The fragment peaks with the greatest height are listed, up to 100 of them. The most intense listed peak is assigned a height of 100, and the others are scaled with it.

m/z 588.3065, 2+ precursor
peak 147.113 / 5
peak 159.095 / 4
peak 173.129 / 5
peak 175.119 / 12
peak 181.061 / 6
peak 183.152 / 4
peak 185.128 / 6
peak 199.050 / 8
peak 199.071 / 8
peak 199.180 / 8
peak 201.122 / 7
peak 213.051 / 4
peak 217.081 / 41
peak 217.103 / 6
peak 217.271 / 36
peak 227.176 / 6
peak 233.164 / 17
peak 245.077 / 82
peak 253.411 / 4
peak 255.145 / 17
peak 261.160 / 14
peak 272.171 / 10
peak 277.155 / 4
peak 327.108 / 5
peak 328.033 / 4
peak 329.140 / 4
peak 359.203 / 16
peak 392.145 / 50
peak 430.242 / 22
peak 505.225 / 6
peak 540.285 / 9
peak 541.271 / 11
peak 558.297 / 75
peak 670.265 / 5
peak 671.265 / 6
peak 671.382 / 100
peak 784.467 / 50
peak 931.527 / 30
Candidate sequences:
1. DEFLIQASPR, probability 0.99
Modified residues: none; Elemental formula: C52H82N14O17; Share of listed intensity explained: 82%; Cleavages seen: 8 of 9; From protein: Ras-related protein Rab-7a (RAB7A, P51149); Position in protein: 104-113; Protein's organism: Homo sapiens; Observed mass: 1174.598 Da; Residues the ladder does not order: D1-E2
Interpreted peaks: {"175.119": "y1", "272.171": "y2", "359.203": "y3", "430.242": "y4", "558.297": "y5", "671.382": "y6", "784.467": "y7", "931.527": "y8", "245.077": "b2", "392.145": "b3", "505.225": "b4", "255.145": "y2-NH3", "540.285": "y5-H2O", "541.271": "y5-NH3", "217.081": "a2", "199.180": "internal LI-CO", "227.176": "internal LI", "233.164": "internal FL-CO", "261.160": "internal FL"}

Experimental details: Organism(s): Homo sapiens. The sample: material: cells; extract: streptavidin pull-down of biotinylated proteins. The peptides result from digestion with trypsin. Analysis was carried out on Q Exactive HF. These are deconvoluted peaks, so an ion of higher charge, the precursor included, can appear at its 1+ m/z.